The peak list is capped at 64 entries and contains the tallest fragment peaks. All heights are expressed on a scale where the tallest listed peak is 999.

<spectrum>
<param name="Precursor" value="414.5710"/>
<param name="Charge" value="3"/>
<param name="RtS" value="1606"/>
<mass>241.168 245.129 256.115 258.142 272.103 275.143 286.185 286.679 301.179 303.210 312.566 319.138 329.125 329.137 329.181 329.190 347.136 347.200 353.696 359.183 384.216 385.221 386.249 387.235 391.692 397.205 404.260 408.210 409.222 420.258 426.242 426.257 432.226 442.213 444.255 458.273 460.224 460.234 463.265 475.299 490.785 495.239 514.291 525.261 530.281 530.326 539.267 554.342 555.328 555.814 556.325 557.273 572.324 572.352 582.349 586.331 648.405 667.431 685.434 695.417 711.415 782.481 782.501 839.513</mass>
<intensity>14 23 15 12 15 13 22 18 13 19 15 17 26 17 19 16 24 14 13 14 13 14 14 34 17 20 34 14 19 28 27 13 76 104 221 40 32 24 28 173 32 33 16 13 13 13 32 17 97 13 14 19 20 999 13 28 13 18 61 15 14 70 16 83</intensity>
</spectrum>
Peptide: IMGTGPIPATRK (0.99)
Calculated mass: 1240.6962 Da | Share of listed intensity explained: 72% | From protein: 3-ketoacyl-CoA thiolase (NEF87_002392, A0ABY6HTA3) | Residues the ladder does not order: I1-M2, G3-T4, R11-K12
Fragment assignments: 245.13 (b2) | 286.19 (y2-NH3) | 286.68 (y5 2+) | 303.21 (y2) | 329.19 (int. ATR) | 347.14 (int. MGTG) | 386.25 (y3-H2O) | 387.24 (y3-NH3) | 404.26 (y3) | 420.26 (y8 2+) | 426.24 (int. PATR) | 432.23 (a5) | 442.21 (b5-H2O) | 458.27 (y4-NH3) | 460.22 (b5) | 475.30 (y4) | 490.79 (y10-NH3 2+) | 539.27 (b6-H2O) | 554.34 (y5-H2O) | 555.33 (y5-NH3) | 555.81 (y11-H2O 2+) | 557.27 (b6) | 572.35 (y5) | 667.43 (y6-H2O) | 685.43 (y6) | 782.48 (y7) | 839.51 (y8)

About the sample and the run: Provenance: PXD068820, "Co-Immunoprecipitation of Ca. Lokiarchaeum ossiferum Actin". The sample was obtained from Candidatus Lokiarchaeum ossiferum. Recorded for this sample: material: formaldehyde-crosslinked cell lysate; treatment: IgG beads (control); extract: immunoprecipitation, on-bead digest. For digestion, trypsin was used. The experiment used timsTOF HT as its mass spectrometer.